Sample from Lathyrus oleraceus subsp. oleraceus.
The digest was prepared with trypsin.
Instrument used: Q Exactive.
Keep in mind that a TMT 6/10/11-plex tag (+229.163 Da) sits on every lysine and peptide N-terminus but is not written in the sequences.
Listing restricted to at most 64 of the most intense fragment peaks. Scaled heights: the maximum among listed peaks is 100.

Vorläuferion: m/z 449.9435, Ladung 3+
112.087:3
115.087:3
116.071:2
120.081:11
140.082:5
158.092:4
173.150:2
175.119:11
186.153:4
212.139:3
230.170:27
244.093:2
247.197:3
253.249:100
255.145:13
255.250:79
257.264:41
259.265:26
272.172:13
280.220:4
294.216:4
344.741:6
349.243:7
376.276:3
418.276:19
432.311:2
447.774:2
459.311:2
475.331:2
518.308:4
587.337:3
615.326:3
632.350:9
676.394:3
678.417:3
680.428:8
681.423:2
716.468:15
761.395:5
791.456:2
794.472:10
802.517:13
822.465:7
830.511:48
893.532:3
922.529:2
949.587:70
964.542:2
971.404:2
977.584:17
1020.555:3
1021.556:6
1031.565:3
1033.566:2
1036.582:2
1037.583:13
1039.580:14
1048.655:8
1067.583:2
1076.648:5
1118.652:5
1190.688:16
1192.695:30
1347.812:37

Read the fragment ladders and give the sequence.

The precursor is at m/z 449.9435, its charge is 3+, and its neutral mass is 1346.809 Da.

y ladder (C-terminus first), start = water + proton (19.018):
y1 175.119: +156.101 = R
y2 272.172: +97.053 = P
y4 518.308: +246.136 = maybe F + V; order not shown
y5 632.350: +114.042 = N
y6 761.395: +129.045 = E
Going from the last y ion to the whole peptide (MH+): 586.42 = K(+229.16) with the terminal +229.16

From the N-terminus, the b series, with one proton (1.007) as its origin:
b2 716.468: +715.461 = maybe E + K(+229.16), after taking off the terminal +229.16; order not shown
b3 830.511: +114.043 = N
b4 977.584: +147.073 = F
b5 1076.648: +99.064 = V
Gap between the last b ion and the whole peptide (MH+, less water): 253.16 = maybe P + R; order not shown

Result: KENFVPR, 1346.808 Da (calculated).

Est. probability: 99%
Fragment matches:
- 112.087: Imm-R-17
- 120.081: Imm-F
- 158.092: y1-17
- 175.119: y1
- 230.170: tag ion
- 255.145: y2-17
- 272.172: y2
- 294.216: b1^2
- 518.308: y4
- 615.326: y5-17
- 632.350: y5
- 716.468: b2
- 761.395: y6
- 802.517: a3
- 830.511: b3
- 949.587: a4
- 977.584: b4
- 1048.655: a5
- 1076.648: b5
- 1347.812: parent